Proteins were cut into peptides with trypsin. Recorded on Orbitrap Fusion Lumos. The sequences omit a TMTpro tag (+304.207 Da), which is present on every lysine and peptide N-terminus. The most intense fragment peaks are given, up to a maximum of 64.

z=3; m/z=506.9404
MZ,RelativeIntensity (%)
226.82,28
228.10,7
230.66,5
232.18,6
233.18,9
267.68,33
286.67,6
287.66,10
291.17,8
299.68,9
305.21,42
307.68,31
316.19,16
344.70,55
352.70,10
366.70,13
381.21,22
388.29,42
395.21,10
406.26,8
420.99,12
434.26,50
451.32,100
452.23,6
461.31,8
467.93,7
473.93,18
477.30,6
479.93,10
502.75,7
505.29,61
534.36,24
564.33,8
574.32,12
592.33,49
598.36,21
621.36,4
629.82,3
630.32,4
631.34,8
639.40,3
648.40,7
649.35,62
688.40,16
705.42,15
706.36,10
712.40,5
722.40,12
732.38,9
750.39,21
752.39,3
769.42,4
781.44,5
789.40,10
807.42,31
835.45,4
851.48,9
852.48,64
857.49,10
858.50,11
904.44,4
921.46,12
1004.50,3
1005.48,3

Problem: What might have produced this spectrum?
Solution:
1. EASGTGNM[Oxidation]K 0.99

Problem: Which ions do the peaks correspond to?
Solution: 451.32 y1, 649.35 b4, 505.29 b2, 434.26 b1, 592.33 b3, 305.21 intact tag, 267.68 y2-CH4SO 2+, 807.42 b6, 534.36 y2-CH4SO, 598.36 y2, 750.39 b5, 705.42 y4-CH4SO, 722.40 a5, 921.46 b7, 574.32 b3-H2O, 789.40 b6-H2O, 732.38 b5-H2O, 299.68 y2 2+, 631.34 b4-H2O, 406.26 a1, 564.33 a3, 291.17 y2-NH3 2+, 648.40 y3-CH4SO, 477.30 a2, 712.40 y3, 904.44 b7-NH3, 621.36 a4, 769.42 y4, 752.39 y4-NH3, 1004.50 b8-CH4SO